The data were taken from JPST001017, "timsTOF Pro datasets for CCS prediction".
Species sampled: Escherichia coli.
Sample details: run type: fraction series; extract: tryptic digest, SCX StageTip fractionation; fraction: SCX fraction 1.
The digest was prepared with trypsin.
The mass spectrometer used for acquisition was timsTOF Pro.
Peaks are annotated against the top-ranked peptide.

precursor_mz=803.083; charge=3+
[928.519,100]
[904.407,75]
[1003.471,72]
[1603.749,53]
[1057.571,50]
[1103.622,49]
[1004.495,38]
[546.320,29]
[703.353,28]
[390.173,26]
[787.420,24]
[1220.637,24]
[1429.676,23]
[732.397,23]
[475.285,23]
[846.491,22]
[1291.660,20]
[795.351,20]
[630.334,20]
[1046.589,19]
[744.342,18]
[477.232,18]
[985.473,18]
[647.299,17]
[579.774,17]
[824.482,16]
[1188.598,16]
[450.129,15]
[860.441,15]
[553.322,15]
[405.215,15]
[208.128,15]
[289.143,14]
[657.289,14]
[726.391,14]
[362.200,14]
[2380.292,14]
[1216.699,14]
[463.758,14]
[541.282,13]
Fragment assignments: 362.200 is y4, 475.285 is y5, 546.320 is y6, 732.397 is y7, 928.519 is y9, 1057.571 is y10, 1220.637 is y11, 1291.660 is y12, 904.407 is b10, 1003.471 is b11, 985.473 is b11-H2O, 477.232 is int. IAYE
Proposed peptides:
1) TQGAAAFEGAVIAYEPVWAIGTGK, probability 0.90
Modified residues: none | Chemical formula: C111H167N27O33 | Share of listed intensity explained: 45% | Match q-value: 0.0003 | Neutral mass: 2406.227 Da | Order taken from the database: T1-A10, P16-V17, G21-K24